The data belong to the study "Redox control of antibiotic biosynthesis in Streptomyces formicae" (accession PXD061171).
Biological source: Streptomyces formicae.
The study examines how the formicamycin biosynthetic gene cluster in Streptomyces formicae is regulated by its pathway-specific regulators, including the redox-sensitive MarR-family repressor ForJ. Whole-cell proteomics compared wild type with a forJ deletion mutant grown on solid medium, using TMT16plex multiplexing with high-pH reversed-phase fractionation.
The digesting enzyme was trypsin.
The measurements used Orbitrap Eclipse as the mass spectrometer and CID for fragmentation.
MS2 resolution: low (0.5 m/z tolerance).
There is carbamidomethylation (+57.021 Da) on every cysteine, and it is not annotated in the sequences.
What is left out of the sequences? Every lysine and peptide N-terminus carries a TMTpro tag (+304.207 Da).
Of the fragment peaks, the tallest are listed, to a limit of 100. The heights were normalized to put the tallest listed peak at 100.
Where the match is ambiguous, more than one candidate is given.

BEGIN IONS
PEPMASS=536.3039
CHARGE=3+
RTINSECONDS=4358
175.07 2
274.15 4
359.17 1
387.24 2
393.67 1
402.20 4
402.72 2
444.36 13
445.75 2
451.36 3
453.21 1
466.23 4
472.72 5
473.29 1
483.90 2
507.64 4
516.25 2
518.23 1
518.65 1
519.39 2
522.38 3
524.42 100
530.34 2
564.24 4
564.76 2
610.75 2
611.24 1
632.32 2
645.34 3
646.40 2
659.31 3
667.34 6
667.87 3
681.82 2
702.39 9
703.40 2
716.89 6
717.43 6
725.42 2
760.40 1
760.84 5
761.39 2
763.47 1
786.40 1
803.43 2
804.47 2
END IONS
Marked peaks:
y2 274.15
y7++ 402.20
b6-H2O++ 444.36
b9++ 610.75
y5 645.34
b3 646.40
b10++ 667.34
y6 702.39
y6 iso1 703.40
b11++ 716.89
b4 717.43
y7 803.43
Proposed sequence: LIDASTGEELVR
Reliability: 99%
Modified residues: only the fixed ones
Calculated mass: 1605.8898 Da
Error: +0.0 ppm
Backbone bonds with an ion: 8 of 11
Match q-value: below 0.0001
Protein: Tellurium resistance protein TerD (KY5_1814, A0A291Q5E9)
Residues: 354-365
Taxon: Streptomyces formicae
Measured neutral mass: 1605.890 Da